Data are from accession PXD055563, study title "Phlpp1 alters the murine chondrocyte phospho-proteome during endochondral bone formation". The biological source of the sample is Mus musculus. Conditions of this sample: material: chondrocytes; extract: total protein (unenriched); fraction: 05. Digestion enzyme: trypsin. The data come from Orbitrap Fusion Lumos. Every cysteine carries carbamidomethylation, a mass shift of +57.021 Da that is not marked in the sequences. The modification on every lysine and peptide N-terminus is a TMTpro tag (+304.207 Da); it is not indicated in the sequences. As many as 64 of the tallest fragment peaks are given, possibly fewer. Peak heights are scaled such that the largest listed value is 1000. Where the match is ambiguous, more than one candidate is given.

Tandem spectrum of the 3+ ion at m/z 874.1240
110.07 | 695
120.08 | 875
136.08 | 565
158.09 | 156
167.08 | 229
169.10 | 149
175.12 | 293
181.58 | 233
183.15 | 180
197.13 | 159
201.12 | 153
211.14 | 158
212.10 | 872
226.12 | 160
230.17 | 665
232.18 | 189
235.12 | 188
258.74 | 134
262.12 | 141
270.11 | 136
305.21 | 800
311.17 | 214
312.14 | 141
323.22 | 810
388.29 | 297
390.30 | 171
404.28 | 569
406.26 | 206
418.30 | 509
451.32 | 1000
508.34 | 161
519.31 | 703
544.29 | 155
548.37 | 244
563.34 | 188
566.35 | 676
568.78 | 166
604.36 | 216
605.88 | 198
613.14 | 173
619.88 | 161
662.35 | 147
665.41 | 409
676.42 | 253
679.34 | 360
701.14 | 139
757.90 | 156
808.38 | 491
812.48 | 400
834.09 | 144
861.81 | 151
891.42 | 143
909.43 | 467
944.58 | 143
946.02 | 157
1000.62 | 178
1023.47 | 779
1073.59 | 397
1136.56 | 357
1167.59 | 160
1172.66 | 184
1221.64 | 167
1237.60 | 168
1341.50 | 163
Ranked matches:
#1 VDCETNLTPNVGGFFVDK 99%
Modifications: only the fixed ones
Calculated mass: 2619.3500 Da
Explained intensity: 45%
Bond coverage: 14 of 17
Taxon: Mus musculus
Observed mass: 2619.350 Da
Peak identities:
110.07 | 695 unknown
120.08 | 875 immonium F
136.08 | 565 unknown
158.09 | 156 unknown
167.08 | 229 unknown
169.10 | 149 unknown
175.12 | 293 unknown
181.58 | 233 unknown
183.15 | 180 unknown
197.13 | 159 unknown
201.12 | 153 unknown
211.14 | 158 unknown
212.10 | 872 unknown
226.12 | 160 unknown
230.17 | 665 unknown
232.18 | 189 unknown
235.12 | 188 unknown
258.74 | 134 unknown
262.12 | 141 internal-GGF
270.11 | 136 unknown
305.21 | 800 intact tag
311.17 | 214 internal-PNV
312.14 | 141 unknown
323.22 | 810 unknown
388.29 | 297 unknown
390.30 | 171 unknown
404.28 | 569 b1
406.26 | 206 unknown
418.30 | 509 unknown
451.32 | 1000 y1
508.34 | 161 unknown
519.31 | 703 b2
544.29 | 155 unknown
548.37 | 244 unknown
563.34 | 188 unknown
566.35 | 676 y2
568.78 | 166 unknown
604.36 | 216 unknown
605.88 | 198 unknown
613.14 | 173 unknown
619.88 | 161 unknown
662.35 | 147 unknown
665.41 | 409 y3
676.42 | 253 unknown
679.34 | 360 b3
701.14 | 139 unknown
757.90 | 156 unknown
808.38 | 491 b4
812.48 | 400 y4
834.09 | 144 unknown
861.81 | 151 unknown
891.42 | 143 b5-H2O
909.43 | 467 b5
944.58 | 143 unknown
946.02 | 157 unknown
1000.62 | 178 unknown
1023.47 | 779 b6
1073.59 | 397 y7
1136.56 | 357 b7
1167.59 | 160 unknown
1172.66 | 184 y8
1221.64 | 167 unknown
1237.60 | 168 b8
1341.50 | 163 unknown